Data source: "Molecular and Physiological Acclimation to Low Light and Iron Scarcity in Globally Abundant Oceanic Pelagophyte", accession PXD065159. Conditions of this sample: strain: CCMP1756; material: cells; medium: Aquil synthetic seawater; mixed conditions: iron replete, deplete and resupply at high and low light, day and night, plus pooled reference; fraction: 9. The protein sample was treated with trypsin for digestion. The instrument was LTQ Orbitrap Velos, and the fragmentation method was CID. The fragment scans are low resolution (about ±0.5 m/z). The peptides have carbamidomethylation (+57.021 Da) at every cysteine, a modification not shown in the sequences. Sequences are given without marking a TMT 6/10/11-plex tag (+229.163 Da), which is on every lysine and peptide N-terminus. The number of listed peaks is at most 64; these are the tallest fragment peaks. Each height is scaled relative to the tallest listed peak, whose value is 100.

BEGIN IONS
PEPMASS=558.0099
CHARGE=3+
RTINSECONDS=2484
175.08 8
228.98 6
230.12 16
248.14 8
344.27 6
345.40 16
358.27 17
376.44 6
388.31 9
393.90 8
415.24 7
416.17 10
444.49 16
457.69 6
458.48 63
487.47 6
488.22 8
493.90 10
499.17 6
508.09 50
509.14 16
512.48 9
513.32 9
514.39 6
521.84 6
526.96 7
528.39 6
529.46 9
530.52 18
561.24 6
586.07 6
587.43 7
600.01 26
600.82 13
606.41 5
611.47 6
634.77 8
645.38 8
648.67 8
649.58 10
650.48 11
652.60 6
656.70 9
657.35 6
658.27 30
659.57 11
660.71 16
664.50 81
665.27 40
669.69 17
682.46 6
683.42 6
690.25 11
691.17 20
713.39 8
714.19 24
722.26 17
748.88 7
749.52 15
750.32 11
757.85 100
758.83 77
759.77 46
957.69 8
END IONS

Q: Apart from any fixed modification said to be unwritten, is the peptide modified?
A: No, none to report.

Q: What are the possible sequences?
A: QKAEVALEVAR
Chance of being right: 0.99
Also possible: none close

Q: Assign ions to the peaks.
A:
y1 175.08
y3 345.40
b1 358.27
b3^2 393.90
b4^2 458.48
b5^2 508.09
y5 587.43
b7^2 600.01
y10^2 or y6 658.27
b8^2 664.50
b9^2 714.19
b10^2 749.52
y9 957.69